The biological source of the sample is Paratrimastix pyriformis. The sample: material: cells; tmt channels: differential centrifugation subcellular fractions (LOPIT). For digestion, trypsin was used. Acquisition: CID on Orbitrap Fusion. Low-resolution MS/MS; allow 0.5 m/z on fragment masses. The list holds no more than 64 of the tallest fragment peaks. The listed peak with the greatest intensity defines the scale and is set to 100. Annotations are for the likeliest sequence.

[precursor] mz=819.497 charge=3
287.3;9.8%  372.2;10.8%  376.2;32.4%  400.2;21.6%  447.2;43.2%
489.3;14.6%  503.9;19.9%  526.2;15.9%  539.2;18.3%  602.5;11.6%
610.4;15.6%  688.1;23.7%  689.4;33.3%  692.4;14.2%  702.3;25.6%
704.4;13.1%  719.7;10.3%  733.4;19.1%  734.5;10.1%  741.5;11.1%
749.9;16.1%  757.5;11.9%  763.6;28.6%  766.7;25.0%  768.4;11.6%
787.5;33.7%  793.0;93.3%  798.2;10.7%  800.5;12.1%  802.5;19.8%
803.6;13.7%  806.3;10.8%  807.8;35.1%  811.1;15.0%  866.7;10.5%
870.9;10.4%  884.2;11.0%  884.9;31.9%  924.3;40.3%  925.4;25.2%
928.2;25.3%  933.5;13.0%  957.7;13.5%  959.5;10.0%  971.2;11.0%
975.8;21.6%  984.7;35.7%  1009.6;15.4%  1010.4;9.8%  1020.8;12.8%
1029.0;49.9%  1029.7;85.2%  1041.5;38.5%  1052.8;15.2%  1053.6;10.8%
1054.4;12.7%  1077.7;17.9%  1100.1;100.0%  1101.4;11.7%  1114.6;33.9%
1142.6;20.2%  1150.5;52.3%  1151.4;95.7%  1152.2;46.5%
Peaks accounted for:
376.2 → y1
489.3 → y2
602.5 → y3
689.4 → y4
702.3 → y8++
766.7 → y9++
924.3 → y11++
1029.0 → y13++
287.3 → b1
400.2 → b2
610.4 → b4
1054.4 → b7
763.6 → b9++
884.9 → b11++
928.2 → b12++
984.7 → b13++
1041.5 → b14++
800.5 → y5-H2O
811.1 → b10-H2O++
372.2 → a2
Suggested sequence: (+229.16)-GLPIWEEK(+229.16)NLESLIK(+229.16)
ID confidence: almost certain, 99%
Mods: a TMT 6/10/11-plex tag on the N-terminus, a TMT 6/10/11-plex tag on K8 and a TMT 6/10/11-plex tag on K15
Elemental formula: C106[13C]12H193N22[15N]3O30
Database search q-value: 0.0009
Order taken from the database: P3-I4, W5-E6, K8-N9, L10-E11